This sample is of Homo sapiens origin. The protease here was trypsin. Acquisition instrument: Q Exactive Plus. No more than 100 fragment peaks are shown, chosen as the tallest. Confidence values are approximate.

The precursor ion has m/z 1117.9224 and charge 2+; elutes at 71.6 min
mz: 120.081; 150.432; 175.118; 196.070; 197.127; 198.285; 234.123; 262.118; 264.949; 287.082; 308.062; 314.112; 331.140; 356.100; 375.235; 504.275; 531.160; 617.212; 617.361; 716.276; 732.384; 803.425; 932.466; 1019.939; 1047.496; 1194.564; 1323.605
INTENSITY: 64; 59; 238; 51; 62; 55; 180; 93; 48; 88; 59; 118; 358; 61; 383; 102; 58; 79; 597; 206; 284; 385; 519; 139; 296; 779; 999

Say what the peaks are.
{"y1 +R": 175.118, "y3 +SL": 375.235, "y4 +E": 504.275, "y5 +L": 617.361, "y6 +D": 732.384, "y7 +A": 803.425, "y8 +E": 932.466, "y9 +D": 1047.496, "y10 +F": 1194.564, "y11 +E": 1323.605, "b2 +NF": 262.118, "b3-H3PO4": 331.140, "a2": 234.123, "imm(F)": 120.081}

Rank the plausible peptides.
- NFS(+79.97)C(+57.02)GS(+79.97)VEFDEADLESLR, 0.99

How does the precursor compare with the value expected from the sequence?
A theoretical m/z of 1117.9211 puts the error at +1.2 ppm.

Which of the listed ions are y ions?
y1, y3, y4, y5, y6, y7, y8, y9, y10 and y11.

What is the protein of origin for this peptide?
Pleckstrin homology-like domain family B member 2 (PHLDB2, Q86SQ0), residues 382 to 399.